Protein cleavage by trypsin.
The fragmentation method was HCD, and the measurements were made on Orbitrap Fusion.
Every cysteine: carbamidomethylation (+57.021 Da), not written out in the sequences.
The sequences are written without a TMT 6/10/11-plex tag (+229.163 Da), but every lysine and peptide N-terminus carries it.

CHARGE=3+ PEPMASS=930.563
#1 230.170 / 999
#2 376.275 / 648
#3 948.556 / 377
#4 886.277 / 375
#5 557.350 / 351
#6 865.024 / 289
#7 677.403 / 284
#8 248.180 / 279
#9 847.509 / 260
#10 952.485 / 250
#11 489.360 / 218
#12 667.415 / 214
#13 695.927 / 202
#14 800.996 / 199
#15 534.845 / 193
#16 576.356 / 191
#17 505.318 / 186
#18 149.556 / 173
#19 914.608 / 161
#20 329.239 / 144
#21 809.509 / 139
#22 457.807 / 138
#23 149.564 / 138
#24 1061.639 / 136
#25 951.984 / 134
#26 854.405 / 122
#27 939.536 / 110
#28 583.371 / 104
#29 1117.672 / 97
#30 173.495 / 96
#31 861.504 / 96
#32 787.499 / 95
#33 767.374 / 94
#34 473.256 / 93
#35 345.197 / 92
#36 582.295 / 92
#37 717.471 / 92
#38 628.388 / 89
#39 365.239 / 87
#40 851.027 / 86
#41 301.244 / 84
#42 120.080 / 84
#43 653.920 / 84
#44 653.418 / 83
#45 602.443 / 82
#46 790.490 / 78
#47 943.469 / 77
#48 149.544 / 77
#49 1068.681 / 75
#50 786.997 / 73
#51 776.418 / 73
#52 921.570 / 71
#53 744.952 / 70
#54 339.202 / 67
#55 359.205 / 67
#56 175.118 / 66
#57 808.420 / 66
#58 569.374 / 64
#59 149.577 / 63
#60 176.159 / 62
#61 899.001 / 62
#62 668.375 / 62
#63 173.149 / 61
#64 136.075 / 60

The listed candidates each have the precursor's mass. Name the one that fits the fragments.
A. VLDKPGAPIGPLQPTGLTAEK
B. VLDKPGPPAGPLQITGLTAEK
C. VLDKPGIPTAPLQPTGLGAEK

Candidate B.

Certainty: 99%
Interpreted peaks:
376.28 → y1
505.32 → y2
576.36 → y3
677.40 → y4
339.20 → y4(2+)
790.49 → y5
847.51 → y6
948.56 → y7
1061.64 → y8
861.50 → y15(2+)
329.24 → b1
557.35 → b3
914.61 → b4
457.81 → b4(2+)
1068.68 → b6
534.85 → b6(2+)
583.37 → b7(2+)
667.42 → b9(2+)
695.93 → b10(2+)
801.00 → b12(2+)
865.02 → b13(2+)
921.57 → b14(2+)
301.24 → a1
230.17 → intact tag